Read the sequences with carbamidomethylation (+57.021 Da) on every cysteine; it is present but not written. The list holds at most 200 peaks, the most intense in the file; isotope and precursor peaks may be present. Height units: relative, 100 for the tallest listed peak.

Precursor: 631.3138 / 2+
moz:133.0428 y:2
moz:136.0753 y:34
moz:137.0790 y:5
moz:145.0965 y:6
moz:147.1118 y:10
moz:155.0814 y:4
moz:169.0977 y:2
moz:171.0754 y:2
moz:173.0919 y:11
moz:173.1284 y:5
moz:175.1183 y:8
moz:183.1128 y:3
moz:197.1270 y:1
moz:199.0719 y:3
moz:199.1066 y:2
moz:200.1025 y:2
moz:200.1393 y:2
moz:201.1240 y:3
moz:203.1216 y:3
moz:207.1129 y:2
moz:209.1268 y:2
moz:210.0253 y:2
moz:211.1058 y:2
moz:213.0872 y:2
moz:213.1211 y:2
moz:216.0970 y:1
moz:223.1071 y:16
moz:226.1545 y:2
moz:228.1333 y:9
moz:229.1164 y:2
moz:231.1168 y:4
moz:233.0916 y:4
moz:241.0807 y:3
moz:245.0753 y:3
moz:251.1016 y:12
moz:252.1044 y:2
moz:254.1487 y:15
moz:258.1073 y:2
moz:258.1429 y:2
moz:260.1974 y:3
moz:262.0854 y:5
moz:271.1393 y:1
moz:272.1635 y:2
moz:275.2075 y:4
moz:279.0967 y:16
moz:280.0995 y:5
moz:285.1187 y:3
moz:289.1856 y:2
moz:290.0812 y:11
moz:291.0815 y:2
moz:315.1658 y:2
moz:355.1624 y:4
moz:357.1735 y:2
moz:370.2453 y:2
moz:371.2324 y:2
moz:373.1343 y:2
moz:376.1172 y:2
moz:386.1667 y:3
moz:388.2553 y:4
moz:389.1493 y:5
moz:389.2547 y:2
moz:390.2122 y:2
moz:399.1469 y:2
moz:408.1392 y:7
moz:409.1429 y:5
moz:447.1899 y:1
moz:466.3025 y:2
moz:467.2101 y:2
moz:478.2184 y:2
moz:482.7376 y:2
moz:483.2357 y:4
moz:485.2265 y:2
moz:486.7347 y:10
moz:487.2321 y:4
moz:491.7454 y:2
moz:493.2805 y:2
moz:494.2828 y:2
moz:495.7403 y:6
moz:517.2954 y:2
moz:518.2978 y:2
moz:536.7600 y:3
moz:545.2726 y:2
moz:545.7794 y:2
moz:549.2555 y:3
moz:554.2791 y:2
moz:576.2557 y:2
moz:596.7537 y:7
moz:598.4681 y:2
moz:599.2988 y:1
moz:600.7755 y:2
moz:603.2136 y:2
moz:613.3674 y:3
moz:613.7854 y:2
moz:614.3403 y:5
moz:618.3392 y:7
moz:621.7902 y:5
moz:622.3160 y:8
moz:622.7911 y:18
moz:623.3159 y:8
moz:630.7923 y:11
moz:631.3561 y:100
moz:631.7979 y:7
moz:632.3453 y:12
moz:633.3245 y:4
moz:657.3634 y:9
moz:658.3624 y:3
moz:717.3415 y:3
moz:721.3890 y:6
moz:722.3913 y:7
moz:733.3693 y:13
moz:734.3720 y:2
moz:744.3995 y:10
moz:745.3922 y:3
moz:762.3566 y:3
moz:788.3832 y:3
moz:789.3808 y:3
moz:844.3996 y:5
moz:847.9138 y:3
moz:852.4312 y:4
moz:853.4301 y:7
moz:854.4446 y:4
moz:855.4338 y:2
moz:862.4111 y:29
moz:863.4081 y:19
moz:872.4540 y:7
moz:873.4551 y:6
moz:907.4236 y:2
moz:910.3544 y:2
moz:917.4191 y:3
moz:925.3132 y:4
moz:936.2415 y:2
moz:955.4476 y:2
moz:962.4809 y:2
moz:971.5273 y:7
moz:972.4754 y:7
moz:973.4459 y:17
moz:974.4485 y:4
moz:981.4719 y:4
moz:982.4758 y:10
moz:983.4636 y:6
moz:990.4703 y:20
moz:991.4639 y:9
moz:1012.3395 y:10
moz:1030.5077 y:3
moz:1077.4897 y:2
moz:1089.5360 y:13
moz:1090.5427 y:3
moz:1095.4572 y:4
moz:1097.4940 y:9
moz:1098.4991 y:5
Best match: ATVQEDTEQLK
Match probability: 0.99
PTMs: none; Error: -5.3 ppm; Explained intensity: 32%; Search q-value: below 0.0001; Protein: Activity-dependent neuroprotector homeobox protein (Adnp, G3HEU6); Position in protein: 1017-1027; Organism: Cricetulus griseus; Observed mass: 1260.613 Da
Fragment assignments:
a2: 145.0965
y1: 147.1118
b2-H2O: 155.0814
b2: 173.0919
b3-H2O: 254.1487
y2: 260.1974
b3: 272.1635
internal VQE: 357.1735
y3-H2O: 370.2453
y3-NH3: 371.2324
internal QED: 373.1343
y3: 388.2553
y3 13C: 389.2547
y8-H2O²⁺: 486.7347
y8-H2O²⁺ 13C: 487.2321
y8²⁺: 495.7403
y4: 517.2954
y9-NH3²⁺: 536.7600
y9²⁺: 545.2726
y9²⁺ 13C: 545.7794
y5: 618.3392
parent-H2O²⁺: 622.3160
parent-NH3²⁺: 622.7911
y6: 733.3693
y6 13C: 734.3720
y7-H2O: 844.3996
y7: 862.4111
y7 13C: 863.4081
y8-H2O: 972.4754
y8-NH3: 973.4459
y8-NH3 13C: 974.4485
y8: 990.4703
y9: 1089.5360
y9 13C: 1090.5427
b10-H2O: 1097.4940
b10-H2O 13C: 1098.4991
Probable co-eluting peptide: YDEMVESMKK/2 at m/z 630.28, with y2 275.2075, b2 279.0967, b3 408.1392, y4 493.2805, y6 721.3890, y7 852.4312, y8 981.4719

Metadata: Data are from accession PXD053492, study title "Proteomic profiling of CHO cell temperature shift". The sample was taken from Cricetulus griseus. The sample: strain: CHO-K1 (monoclonal antibody producing); material: cells; medium: SFM-II; treatment: temperature shift to 31 °C. The peptides come from proteins digested with trypsin. Spectra from Orbitrap Eclipse, fragmentation method HCD.